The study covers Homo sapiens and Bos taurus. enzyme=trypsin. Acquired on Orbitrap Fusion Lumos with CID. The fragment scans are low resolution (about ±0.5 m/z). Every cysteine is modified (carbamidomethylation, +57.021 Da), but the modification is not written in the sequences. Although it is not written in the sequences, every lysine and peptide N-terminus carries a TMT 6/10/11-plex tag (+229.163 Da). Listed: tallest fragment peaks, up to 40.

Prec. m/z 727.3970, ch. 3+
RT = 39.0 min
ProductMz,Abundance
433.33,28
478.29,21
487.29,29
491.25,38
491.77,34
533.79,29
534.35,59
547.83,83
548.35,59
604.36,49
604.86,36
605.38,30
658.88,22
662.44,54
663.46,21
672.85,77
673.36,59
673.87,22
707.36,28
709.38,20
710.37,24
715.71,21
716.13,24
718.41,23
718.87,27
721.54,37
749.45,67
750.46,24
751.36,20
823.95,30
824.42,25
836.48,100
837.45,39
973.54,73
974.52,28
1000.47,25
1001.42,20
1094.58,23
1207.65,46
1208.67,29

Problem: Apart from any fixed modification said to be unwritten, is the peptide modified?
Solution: No modifications to list.

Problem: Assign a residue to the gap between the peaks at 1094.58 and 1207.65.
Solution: The spacing of 113.07 matches leucine or isoleucine (L/I), whose residue mass is 113.08.

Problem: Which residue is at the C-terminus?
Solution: Residue: lysine (K).

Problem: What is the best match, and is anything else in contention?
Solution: ATQAHENIIHSSGATGK
How sure: 0.99
Runners-up: -

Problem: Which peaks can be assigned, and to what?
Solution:
y2: 433.33
y3: 534.35
y4: 605.38
y5: 662.44
y6: 749.45
y7: 836.48
y8: 973.54
y8^2: 487.29
b7^2: 491.25
b8: 1094.58
b8^2: 547.83
b9: 1207.65
b9^2: 604.36
b10^2: 672.85
b14^2: 823.95
b11-H2O^2: 707.36
y8-H2O^2 or b11^3: 478.29
precursor-H2O^3: 721.54
y5 iso1: 663.46
y6 iso1: 750.46
y7 iso1: 837.45
y8 iso1: 974.52
b9 iso1: 1208.67

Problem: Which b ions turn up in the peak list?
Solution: b7, b8, b9, b10 and b14.

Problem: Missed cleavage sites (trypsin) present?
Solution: No site was missed.

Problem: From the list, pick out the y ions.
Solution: y2, y3, y4, y5, y6, y7 and y8.

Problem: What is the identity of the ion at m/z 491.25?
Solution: m/z 491.25 = b7^2; the first 7 residues (ATQAHEN), charge 2+.